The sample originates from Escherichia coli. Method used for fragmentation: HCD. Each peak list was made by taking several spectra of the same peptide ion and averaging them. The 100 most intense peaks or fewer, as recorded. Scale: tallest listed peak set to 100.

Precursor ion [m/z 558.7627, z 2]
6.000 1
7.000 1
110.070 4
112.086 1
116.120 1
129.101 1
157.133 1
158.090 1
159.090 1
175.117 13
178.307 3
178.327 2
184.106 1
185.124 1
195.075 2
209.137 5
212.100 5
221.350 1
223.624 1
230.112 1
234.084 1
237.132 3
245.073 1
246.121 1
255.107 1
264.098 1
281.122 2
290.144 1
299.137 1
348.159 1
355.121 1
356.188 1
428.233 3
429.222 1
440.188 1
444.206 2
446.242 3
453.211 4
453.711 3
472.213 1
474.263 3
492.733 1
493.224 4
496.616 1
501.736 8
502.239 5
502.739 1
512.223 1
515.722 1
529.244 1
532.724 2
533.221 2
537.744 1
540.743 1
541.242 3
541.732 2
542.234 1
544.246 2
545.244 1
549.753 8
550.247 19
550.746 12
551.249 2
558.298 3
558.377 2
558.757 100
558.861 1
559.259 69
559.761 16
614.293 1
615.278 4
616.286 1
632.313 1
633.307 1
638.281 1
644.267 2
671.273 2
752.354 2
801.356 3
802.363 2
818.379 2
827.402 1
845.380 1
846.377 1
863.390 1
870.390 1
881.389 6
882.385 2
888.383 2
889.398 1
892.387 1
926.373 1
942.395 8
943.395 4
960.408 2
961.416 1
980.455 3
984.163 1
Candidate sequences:
  NPSWADRDR	confident
PTMs: none
Molecular formula: C46H69N17O16
Bond coverage: 7 of 8
Protein match: Transketolase 1 (tktA, P27302)
Species: Escherichia coli
Labelled peaks:
112.09 → immonium R-NH3
158.09 → y1-NH3
159.09 → immonium W
175.12 → y1
184.11 → a2
195.08 → b2-NH3
212.10 → b2
281.12 → b3-H2O
290.14 → y2
299.14 → b3
428.23 → y3-H2O
429.22 → y3-NH3
444.21 → y7-H2O++
446.24 → y3
453.21 → y7++
453.71 → y7++ isotope
492.73 → y8-H2O++
493.22 → y8-NH3++
501.74 → y8++
502.24 → y8++ isotope
502.74 → y8++ 2nd isotope
529.24 → internal-WADR
544.25 → y4-NH3
545.24 → y4-NH3 isotope
549.75 → precursor-H2O++
550.25 → precursor-NH3++
550.75 → precursor-NH3++ isotope
551.25 → precursor-NH3++ 2nd isotope
558.76 → precursor++
559.26 → precursor++ isotope
559.76 → precursor++ 2nd isotope
614.29 → y5-H2O
615.28 → y5-NH3
616.29 → y5-NH3 isotope
632.31 → y5
633.31 → y5 isotope
671.27 → b6
801.36 → y6-NH3
802.36 → y6-NH3 isotope
818.38 → y6
888.38 → y7-NH3
889.40 → y7-NH3 isotope
942.40 → b8
943.40 → b8 isotope